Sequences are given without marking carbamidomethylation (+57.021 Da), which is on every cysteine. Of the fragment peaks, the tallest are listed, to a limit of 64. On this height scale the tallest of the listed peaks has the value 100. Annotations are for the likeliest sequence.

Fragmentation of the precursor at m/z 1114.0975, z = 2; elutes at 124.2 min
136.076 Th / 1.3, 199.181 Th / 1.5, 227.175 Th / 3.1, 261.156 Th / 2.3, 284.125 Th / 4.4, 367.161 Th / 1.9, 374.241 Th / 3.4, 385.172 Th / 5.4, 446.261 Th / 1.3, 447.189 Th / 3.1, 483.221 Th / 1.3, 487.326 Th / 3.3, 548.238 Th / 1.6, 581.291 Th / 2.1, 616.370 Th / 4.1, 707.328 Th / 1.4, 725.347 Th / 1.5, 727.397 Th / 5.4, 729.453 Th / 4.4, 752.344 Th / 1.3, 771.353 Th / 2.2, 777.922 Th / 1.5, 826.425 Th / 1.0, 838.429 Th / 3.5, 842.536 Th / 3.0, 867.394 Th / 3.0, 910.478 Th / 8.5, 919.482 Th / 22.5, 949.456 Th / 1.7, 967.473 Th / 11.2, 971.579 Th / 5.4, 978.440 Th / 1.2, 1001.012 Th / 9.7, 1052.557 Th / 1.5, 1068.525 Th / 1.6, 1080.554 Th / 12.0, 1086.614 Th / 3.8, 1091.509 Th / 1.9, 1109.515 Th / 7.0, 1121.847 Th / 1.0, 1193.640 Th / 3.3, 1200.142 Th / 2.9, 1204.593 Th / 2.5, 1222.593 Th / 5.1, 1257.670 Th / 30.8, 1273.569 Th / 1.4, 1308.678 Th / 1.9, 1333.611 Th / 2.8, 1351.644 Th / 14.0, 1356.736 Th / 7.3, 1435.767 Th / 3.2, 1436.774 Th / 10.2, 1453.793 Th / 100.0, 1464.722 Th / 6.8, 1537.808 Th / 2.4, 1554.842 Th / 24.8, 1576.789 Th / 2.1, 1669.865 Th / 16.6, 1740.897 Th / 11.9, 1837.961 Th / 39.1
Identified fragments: y2 +NK 261.156 | y3 +L 374.241 | y4 +I 487.326 | y5 +E 616.370 | y6 +L 729.453 | y7 +L 842.536 | y8 +Q(deam) 971.579 | y9 +D 1086.614 | y11 +GN 1257.670 | y12 +V 1356.736 | y13 +P 1453.793 | y13++ 727.397 | y14 +T 1554.842 | y14++ 777.922 | y15 +D 1669.865 | y17 +PA 1837.961 | y17++ 919.482 | y18++ +Y 1001.012 | b2 +LL 227.175 | y13-H2O 1435.767 | y13-NH3 1436.774 | y14-NH3 1537.808 | y15-H2O++ 826.425 | y17-H2O++ 910.478 | a2 199.181 | internal-PAD 284.125 | internal-PADT 385.172 | internal-YPAD 447.189 | internal-PVGND 483.221 | internal-PADTPV 581.291 | immonium Y 136.076
Proposed peptides:
1) LLYPADTPVGNDQ(deam)LLEILNK (0.99)
PTMs: deamidation on Q13
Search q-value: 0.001
Taxon: Homo sapiens

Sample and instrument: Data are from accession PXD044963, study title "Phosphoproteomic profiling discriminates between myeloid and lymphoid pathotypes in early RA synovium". Species of origin: Homo sapiens. Sample conditions: material: synovial tissue biopsy; clinical group: rheumatoid arthritis, lymphoid pathotype; treatment: none (treatment-naive); extract: total proteome. Protein digestion was performed with trypsin. The data come from Q Exactive.